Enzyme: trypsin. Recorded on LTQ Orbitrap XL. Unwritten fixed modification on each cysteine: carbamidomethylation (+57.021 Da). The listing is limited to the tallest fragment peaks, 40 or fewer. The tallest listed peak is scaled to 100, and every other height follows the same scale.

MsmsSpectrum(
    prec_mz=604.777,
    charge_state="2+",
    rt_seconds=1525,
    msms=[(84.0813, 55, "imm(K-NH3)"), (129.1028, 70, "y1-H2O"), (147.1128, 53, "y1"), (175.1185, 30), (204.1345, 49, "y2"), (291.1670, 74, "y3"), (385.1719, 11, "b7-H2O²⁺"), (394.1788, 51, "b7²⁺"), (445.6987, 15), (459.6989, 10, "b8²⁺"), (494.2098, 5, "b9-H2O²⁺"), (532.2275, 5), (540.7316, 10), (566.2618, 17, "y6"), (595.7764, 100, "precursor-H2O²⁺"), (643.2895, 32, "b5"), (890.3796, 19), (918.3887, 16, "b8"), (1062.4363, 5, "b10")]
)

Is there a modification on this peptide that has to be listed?
The answer is no.

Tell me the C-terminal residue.
Residue: lysine (K).

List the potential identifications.
YRDAHSGMSGK
Est. probability: 0.99